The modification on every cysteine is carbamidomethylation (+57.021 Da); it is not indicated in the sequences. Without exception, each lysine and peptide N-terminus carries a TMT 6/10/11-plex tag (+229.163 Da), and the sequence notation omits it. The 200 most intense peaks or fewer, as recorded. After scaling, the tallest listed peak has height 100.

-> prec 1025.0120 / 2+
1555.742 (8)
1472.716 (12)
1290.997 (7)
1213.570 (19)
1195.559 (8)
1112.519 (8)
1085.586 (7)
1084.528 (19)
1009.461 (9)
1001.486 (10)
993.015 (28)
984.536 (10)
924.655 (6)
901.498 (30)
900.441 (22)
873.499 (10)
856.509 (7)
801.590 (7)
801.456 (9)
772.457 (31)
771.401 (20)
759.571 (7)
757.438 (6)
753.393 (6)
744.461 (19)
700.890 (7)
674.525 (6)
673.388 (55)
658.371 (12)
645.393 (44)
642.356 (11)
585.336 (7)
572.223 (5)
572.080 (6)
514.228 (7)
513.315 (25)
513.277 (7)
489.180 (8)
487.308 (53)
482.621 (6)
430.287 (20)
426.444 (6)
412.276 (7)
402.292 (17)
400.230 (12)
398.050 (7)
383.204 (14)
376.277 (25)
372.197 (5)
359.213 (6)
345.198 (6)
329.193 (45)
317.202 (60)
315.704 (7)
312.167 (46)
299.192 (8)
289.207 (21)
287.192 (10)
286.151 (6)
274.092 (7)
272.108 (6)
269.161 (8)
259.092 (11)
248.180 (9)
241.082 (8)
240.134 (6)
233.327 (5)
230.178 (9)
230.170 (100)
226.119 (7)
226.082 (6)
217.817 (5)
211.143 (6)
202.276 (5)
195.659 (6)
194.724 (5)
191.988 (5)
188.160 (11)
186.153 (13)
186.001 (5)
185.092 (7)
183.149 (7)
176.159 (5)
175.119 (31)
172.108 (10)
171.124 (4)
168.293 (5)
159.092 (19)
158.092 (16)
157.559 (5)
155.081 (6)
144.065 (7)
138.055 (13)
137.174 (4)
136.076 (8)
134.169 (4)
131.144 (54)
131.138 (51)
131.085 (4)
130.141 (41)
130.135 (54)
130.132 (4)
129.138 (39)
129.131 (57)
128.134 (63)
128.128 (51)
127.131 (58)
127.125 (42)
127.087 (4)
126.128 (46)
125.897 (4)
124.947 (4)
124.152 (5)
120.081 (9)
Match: SLGWVEM(ox)TEEELAPGR (near certain, 99%)
Chemical formula: C86[13C]4H142N21[15N]O30S
Error: +0.3 ppm
Intensity explained: 77%
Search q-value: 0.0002
Observed mass: 2048.009 Da
Residues the ladder does not order: P14-G15
Explained peaks: reporter = 126.128, internal-PG-28 = 127.087, reporter = 127.125, reporter = 127.131, reporter = 128.128, reporter = 128.134, reporter = 129.131, reporter = 129.138, reporter = 130.132, reporter = 130.135, reporter = 130.141, reporter = 131.138, reporter = 131.144, internal-PG = 155.081, y1-17 = 158.092, imm W = 159.092, y1 = 175.119, internal-APG = 226.119, cleaved tag = 230.170, internal-EE-18 = 241.082, internal-EE = 259.092, a1 = 289.207, y3-17 = 312.167, b1 = 317.202, y3 = 329.193, y4-17 = 383.204, y4 = 400.230, a2 = 402.292, b2-18 = 412.276, b2 = 430.287, b3 = 487.308, internal-TEEE = 489.180, y5 = 513.315, y6 = 642.356, a4 = 645.393, b4 = 673.388, a5 = 744.461, y7-18 = 753.393, y7 = 771.401, b5 = 772.457, a6 = 873.499, y8 = 900.441, b6 = 901.498, b7-64 = 984.536, precursor-64^2 = 993.015, y9 = 1001.486, y10-64 = 1084.528, b8-64 = 1085.586, y11-64 = 1213.570, b11-64 = 1472.716, y14-64 = 1555.742

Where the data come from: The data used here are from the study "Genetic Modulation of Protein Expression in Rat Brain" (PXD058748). In terms of species, the sample is from Rattus norvegicus. Sample conditions: material: whole brain. The sample was digested using trypsin. Acquisition: HCD on Orbitrap Fusion.